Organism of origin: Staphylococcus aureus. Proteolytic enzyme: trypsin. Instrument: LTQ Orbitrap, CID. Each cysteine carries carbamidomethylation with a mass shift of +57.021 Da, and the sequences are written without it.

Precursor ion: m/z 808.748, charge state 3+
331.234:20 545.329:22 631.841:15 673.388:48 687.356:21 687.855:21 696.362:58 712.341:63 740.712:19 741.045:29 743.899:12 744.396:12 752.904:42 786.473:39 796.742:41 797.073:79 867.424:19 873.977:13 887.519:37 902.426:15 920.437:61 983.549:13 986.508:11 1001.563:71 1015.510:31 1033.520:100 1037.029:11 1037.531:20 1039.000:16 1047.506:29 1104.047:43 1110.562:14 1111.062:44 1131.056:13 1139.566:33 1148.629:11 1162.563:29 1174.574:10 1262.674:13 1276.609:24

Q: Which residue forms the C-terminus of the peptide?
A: K, that is, lysine.

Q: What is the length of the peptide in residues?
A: Peptide length = 21 residues.

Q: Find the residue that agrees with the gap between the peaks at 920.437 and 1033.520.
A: The gap amounts to 113.083; the matching residue is leucine or isoleucine (L/I) at residue mass 113.084.

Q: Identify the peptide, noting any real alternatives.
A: {"VSFTDEQLIENFNTLQDVLAK": "very strong, 99%"}

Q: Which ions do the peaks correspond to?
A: b9 (1033.520) | y9 (1001.563) | b8 (920.437) | y12(2+) (696.362) | y6 (673.388) | y19-NH3(2+) (1111.062) | y13(2+) (752.904) | y7 (786.473) | y8 (887.519) | b9-H2O (1015.510) | b10 (1162.563) | b11 (1276.609) | y5 (545.329) | y12-NH3(2+) (687.855) | y12-H2O(2+) (687.356) | y18-H2O(2+) M+1 (1037.531) | y3 (331.234) | b8-H2O (902.426) | y11(2+) (631.841) | y19-H2O(2+) (1110.562) | y9-H2O (983.549) | y11 (1262.674) | y13-NH3(2+) (744.396) | y13-H2O(2+) (743.899) | y18-H2O(2+) (1037.029) | y17-H2O(2+) (986.508) | y10 (1148.629)